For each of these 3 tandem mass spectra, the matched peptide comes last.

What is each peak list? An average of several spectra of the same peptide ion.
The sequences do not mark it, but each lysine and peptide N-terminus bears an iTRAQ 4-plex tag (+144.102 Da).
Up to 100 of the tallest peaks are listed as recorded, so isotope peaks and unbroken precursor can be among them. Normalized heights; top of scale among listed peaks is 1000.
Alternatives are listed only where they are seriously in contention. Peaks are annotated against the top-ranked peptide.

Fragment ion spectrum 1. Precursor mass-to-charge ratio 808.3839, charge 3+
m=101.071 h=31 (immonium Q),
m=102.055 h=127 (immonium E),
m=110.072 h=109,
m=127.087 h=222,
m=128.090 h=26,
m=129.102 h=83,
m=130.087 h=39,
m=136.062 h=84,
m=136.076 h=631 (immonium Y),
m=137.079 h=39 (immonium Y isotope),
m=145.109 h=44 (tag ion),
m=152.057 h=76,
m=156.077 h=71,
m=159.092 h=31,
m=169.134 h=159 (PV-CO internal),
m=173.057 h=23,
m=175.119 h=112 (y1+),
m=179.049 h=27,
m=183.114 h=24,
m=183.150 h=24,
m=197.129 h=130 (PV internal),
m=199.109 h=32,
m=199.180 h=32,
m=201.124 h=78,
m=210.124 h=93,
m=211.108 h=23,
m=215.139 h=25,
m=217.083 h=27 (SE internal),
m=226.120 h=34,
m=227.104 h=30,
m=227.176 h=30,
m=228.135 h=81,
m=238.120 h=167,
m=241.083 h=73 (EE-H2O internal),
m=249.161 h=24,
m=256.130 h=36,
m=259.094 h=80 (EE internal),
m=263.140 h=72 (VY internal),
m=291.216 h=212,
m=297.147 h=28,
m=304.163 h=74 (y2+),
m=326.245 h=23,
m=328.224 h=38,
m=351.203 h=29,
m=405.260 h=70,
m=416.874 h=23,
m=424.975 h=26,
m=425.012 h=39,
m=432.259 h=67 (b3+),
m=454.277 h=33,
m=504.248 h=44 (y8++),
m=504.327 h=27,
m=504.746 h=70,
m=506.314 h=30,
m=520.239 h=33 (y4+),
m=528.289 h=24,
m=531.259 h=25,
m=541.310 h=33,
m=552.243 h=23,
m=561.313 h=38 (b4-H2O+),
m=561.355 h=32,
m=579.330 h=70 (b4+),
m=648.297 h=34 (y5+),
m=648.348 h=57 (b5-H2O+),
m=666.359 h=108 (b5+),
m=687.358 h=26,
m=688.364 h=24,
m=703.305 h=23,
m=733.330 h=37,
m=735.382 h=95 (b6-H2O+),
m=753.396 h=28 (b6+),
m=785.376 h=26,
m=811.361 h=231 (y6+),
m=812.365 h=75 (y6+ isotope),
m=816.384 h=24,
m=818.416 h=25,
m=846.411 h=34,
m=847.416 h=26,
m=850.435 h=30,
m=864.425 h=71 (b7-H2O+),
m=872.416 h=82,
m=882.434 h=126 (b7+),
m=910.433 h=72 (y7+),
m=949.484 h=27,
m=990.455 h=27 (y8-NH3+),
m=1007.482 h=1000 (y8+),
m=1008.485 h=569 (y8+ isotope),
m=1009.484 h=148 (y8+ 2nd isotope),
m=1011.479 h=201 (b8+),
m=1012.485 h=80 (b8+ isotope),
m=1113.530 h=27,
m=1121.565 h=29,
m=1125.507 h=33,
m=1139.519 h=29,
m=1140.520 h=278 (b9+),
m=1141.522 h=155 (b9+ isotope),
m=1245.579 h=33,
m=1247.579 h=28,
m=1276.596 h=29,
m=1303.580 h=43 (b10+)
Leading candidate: TVSFSSEEEYIPVYQSEER [almost certain, 99%]
Share of listed intensity explained: 64%

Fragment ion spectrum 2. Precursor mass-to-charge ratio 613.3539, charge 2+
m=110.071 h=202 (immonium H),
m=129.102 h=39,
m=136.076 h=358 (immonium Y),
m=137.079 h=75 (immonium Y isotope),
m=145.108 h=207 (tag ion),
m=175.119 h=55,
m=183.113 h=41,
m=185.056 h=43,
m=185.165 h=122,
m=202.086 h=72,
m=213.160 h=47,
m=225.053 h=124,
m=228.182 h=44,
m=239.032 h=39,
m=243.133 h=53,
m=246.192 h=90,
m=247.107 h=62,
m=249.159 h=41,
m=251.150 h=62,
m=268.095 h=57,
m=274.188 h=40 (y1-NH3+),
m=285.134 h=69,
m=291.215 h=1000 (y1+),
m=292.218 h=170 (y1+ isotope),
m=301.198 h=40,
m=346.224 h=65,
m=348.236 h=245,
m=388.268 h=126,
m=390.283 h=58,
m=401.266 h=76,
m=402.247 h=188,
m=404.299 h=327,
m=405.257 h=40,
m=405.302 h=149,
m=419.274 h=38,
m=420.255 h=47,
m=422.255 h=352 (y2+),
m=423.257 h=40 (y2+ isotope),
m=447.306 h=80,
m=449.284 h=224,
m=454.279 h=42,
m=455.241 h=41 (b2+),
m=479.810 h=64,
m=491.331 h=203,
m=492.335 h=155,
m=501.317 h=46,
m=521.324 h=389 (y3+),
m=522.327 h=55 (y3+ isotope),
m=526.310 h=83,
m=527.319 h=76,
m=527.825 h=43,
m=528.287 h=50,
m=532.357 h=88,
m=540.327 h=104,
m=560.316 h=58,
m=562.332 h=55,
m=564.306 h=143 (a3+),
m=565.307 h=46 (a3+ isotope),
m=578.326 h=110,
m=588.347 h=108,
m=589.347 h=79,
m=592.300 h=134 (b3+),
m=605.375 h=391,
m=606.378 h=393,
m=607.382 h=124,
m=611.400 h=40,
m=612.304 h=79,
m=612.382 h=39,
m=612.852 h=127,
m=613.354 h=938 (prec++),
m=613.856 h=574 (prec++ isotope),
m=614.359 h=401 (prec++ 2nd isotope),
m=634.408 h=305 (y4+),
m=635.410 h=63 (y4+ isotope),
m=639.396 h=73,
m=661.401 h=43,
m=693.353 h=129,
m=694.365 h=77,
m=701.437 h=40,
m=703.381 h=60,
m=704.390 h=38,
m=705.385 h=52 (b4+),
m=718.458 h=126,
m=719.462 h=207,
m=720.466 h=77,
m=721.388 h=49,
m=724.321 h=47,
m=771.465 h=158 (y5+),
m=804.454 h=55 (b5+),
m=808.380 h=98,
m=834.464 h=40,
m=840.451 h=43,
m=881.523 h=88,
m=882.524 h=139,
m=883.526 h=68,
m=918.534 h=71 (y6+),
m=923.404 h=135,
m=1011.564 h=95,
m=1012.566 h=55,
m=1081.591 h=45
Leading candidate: YFHLVMK [almost certain, 99%]
Share of listed intensity explained: 45%

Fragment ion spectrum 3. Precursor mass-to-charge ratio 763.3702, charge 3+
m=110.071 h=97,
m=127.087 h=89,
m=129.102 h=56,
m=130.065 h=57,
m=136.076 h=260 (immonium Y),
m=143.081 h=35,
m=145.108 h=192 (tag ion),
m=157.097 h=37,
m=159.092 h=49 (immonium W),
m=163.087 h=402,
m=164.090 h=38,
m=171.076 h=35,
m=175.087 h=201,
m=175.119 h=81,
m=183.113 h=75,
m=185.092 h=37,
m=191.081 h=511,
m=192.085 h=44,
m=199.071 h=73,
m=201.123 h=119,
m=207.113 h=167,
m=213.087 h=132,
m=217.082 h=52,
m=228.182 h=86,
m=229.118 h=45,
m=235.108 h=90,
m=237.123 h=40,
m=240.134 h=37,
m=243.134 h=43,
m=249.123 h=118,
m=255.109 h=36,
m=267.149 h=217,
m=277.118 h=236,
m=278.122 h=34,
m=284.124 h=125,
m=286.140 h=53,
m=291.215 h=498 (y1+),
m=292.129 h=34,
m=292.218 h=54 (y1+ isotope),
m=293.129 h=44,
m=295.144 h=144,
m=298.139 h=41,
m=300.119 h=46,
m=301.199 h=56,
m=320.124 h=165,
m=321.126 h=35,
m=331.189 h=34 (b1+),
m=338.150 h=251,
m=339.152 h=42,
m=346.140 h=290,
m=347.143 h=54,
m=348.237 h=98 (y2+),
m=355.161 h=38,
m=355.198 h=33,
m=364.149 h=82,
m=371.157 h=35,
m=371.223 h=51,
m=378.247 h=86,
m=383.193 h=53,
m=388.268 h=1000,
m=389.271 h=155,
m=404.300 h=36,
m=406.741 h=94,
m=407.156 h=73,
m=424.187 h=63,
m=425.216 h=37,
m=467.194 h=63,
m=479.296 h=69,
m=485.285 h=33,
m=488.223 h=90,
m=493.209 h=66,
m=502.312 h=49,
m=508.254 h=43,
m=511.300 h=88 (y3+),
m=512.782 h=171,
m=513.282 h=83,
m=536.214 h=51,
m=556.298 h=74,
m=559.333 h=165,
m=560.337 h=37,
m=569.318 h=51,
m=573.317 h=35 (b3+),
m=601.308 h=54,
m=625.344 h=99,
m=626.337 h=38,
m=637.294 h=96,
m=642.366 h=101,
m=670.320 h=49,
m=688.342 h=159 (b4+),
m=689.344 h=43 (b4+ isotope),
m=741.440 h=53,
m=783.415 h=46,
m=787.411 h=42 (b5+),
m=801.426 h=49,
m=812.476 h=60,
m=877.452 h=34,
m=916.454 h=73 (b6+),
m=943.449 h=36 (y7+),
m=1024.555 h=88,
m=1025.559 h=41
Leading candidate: WLEDVEW[Oxidation]QVTSEDYGK [highly likely, 90%]
Share of listed intensity explained: 17%

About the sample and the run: Source species: Plasmodium falciparum. The method of fragmentation was HCD.